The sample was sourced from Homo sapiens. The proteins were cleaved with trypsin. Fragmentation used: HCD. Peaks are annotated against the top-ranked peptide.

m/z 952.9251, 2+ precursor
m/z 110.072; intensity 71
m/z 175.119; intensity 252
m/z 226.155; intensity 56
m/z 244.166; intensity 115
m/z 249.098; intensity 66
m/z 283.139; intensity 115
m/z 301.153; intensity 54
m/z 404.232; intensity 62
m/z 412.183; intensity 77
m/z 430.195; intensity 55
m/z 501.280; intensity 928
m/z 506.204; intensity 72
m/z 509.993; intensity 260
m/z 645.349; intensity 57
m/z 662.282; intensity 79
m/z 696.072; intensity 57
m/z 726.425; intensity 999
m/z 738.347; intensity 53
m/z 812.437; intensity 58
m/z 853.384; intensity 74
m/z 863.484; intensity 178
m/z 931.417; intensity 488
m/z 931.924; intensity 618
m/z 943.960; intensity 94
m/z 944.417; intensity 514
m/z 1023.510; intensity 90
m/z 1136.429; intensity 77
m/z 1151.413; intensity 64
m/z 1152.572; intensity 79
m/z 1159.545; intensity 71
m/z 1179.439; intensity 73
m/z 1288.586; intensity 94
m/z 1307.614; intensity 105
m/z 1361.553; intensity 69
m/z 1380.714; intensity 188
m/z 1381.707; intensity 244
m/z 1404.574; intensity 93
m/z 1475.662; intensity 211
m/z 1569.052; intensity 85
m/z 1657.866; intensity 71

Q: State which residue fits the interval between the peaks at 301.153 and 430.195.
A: Observed 129.042, residue mass 129.043, matched to glutamate (E).

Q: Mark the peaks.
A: 110.072: Imm-H | 175.119: y1+ | 226.155: int. PK | 283.139: b3-H2O+ | 301.153: b3+ | 404.232: y3+ | 412.183: b4-H2O+ | 430.195: b4+ | 501.280: y4+ | 726.425: y6+ | 853.384: y13++ | 863.484: y7+ | 944.417: parent-NH3++ | 1023.510: y8+ | 1152.572: y9+ | 1179.439: b9+ | 1404.574: b11+ | 1475.662: y11+

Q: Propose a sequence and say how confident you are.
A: [Carbamyl]-GVTEC[Carbamidomethyl]YEC[Carbamidomethyl]HPKPTQR
Confidence: high, 99%
Alternative assignments: none found

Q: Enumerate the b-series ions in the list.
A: b3, b4, b9 and b11.

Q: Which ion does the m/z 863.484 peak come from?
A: m/z: 863.484 | Ion: y7+ | Description: the last 7 residues (HPKPTQR), charge 1+

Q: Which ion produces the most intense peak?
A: Assignment for m/z 726.425: y6+, i.e. the last 6 residues (PKPTQR), charge 1+.

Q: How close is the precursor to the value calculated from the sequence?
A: By calculation the m/z is 952.9225, which means an error of +2.7 ppm.